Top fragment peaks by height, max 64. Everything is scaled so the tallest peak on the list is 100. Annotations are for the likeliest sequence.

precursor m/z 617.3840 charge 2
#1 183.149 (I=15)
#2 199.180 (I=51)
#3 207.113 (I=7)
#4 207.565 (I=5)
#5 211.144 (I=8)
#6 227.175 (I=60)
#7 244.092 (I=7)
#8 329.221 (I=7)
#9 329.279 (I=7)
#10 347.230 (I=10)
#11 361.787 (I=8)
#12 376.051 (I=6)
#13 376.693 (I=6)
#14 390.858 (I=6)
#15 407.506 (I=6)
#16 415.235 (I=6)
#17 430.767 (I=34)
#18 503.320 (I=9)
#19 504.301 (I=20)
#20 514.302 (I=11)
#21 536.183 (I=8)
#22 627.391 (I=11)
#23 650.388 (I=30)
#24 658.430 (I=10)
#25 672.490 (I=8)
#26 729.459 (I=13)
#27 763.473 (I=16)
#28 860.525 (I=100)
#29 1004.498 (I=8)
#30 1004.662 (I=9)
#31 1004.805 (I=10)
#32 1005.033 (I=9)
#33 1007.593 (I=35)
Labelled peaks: 347.230 is y3 | 503.320 is y5 | 650.388 is y6 | 763.473 is y7 | 860.525 is y8 | 430.767 is y8²⁺ | 1007.593 is y9 | 504.301 is y9²⁺ | 227.175 is b2 | 329.221 is y3-H2O | 199.180 is a2 | 183.149 is int PI-CO | 211.144 is int PI | 415.235 is int PIFG | 514.302 is int PIFGV | 627.391 is int PIFGVL
Candidate peptides:
1. LLFPIFGVLSK (confident, 99%)
Elemental formula: C63H100N12O13 | Theoretical neutral mass: 1232.7533 Da | Share of listed intensity explained: 76%

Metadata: In terms of species, the sample is from Saccharomyces cerevisiae. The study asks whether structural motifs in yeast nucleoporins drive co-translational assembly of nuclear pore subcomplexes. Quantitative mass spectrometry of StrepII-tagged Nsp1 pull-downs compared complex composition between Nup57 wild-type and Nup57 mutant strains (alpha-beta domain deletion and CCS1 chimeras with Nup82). Sample conditions: material: affinity pull-down eluate. Proteolytic enzyme: trypsin. Spectrometer: Orbitrap Fusion Lumos. Fragments with a clear isotope pattern were recalculated as singly charged ions.